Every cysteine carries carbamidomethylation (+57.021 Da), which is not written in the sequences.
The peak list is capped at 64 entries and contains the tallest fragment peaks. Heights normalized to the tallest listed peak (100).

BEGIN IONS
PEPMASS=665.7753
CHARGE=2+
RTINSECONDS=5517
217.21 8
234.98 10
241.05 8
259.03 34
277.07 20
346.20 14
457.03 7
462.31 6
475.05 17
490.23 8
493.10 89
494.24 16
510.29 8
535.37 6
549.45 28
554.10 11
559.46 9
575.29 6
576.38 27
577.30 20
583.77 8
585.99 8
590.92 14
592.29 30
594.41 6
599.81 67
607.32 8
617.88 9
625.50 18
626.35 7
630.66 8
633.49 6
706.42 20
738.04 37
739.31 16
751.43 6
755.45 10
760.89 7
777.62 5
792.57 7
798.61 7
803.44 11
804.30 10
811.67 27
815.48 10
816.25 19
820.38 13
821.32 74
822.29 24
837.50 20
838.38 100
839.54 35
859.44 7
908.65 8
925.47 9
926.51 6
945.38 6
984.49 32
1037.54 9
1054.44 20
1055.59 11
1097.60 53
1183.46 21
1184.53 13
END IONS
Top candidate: TFNFDNVSEEE (confident, 99%)
PTMs: none
Formula: C57H79N13O24
Precursor error: -0.0 ppm
Explained intensity: 46%
Bonds covered: 7 of 10
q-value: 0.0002
Organism: Schizosaccharomyces pombe
Observed mass: 1329.536 Da
Residues whose order the peaks leave open: T1-F4
Assignments:
  838.38 b7
  493.10 y4
  821.32 y7
  839.54 b7 isotope
  592.29 y5
  822.29 y7 isotope
  1183.46 b10
  706.42 y6
  277.07 y2
  1054.44 b9
  494.24 y4 isotope
  739.31 b6
  346.20 b3-NH3
  820.38 b7-H2O
  1184.53 b10 isotope
  1055.59 b9 isotope
  925.47 b8
  510.29 b4
  607.32 b5-H2O
  926.51 b8 isotope

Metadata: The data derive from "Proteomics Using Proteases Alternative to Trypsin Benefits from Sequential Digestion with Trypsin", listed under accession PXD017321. The material is from Schizosaccharomyces pombe OY26. Conditions of this sample: strain: oy26; material: whole cell lysate; extract: in-gel digest with GluC. Proteolysis: Glu-C. For these measurements the instrument was LTQ Orbitrap Elite and fragmentation was done by CID. Fragment masses are of low resolution, good to about 0.5 m/z.